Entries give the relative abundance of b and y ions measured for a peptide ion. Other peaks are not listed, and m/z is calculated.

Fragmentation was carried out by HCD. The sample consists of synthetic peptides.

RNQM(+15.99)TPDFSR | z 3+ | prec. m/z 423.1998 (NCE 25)
175.119 3 y1
200.109 8 b3++
262.151 4 y2
271.151 7 b2
273.626 26 b4++
311.153 28 y5++
324.150 7 b5++
361.677 1 y6++
399.210 40 b3
409.219 24 y3
524.246 25 y4
546.245 21 b4
547.240 5 b9++
621.299 100 y5
647.293 12 b5
722.347 6 y6

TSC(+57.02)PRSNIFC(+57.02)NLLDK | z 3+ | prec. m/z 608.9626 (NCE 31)
147.113 13 y1
189.087 22 b2
262.140 23 y2
349.118 2 b3
375.224 14 y3
381.694 2 y6++
402.177 4 b7++
455.229 10 y7++
458.719 4 b8++
488.308 6 y4
532.253 1 b9++
602.351 13 y5
690.359 2 y11++
738.885 100 y12++
762.381 39 y6
803.346 26 b7
818.900 75 y13++
862.416 35 y14++
909.450 31 y7
916.431 17 b8
1022.534 2 y8
1063.499 3 b9

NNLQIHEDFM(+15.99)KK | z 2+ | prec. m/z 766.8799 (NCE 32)
147.113 14 y1
229.093 85 b2
275.208 13 y2
342.177 51 b3
470.236 23 b4
482.728 7 b8++
532.266 4 y8++
569.312 12 y4
583.320 3 b5
652.837 19 y10++
684.339 7 y5
709.858 5 y11++
720.379 7 b6
813.381 12 y6
849.421 5 b7
950.440 47 y7
964.448 100 b8
1063.524 40 y8
1111.517 5 b9
1191.583 5 y9
1258.552 3 b10

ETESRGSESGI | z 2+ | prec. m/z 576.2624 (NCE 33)
132.102 98 y1
189.123 100 y2
231.098 13 b2
276.155 27 y3
549.251 2 y6
603.273 9 b5
660.295 3 b6
705.353 8 y7
747.327 15 b7
792.385 39 y8
876.369 49 b8
921.427 65 y9
963.401 30 b9
1020.423 52 b10

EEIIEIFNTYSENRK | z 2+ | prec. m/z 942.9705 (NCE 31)
259.092 71 b2
303.214 2 y2
372.177 71 b3
417.257 11 y3
485.261 24 b4
546.299 5 y4
579.781 5 y9++
614.303 42 b5
633.331 24 y5
636.323 7 y10++
700.844 15 y11++
727.387 13 b6
757.386 25 y12++
796.395 22 y6
813.928 16 y13++
874.456 4 b7
878.449 4 y14++
897.442 25 y7
1011.485 51 y8
1158.554 100 y9
1271.638 45 y10
1400.680 53 y11
1513.765 18 y12
1626.849 4 y13

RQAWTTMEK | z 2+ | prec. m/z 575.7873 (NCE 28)
147.113 62 y1
276.155 34 y2
285.167 3 b2
356.204 7 b3
407.196 20 y3
508.244 10 y4
542.283 13 b4
609.291 10 y5
643.331 21 b5
744.379 64 b6
795.371 4 y6
866.408 5 y7
875.419 73 b7
994.466 5 y8
1004.462 100 b8

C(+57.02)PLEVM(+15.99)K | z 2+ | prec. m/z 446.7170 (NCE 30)
147.113 25 y1
258.091 13 b2
294.148 32 y2
318.175 4 y5++
366.702 100 y6++
371.175 31 b3
393.217 39 y3
500.217 19 b4
522.259 48 y4
599.286 21 b5
635.343 72 y5
732.396 46 y6
746.321 6 b6

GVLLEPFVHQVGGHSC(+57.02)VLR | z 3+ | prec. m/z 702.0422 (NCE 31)
157.097 14 b2
175.119 12 y1
270.181 39 b3
288.203 3 y2
383.265 5 b4
386.200 2 y6++
443.222 3 y8++
492.756 2 y9++
625.315 29 y11++
634.334 7 y5
674.849 14 y12++
748.383 8 y13++
771.393 4 y6
796.909 100 y14++
828.414 5 y7
861.431 19 y15++
885.436 27 y8
917.973 22 y16++
965.504 2 b18++
974.515 12 y17++
984.504 22 y9
1112.563 21 y10
1249.622 17 y11
1348.690 3 y12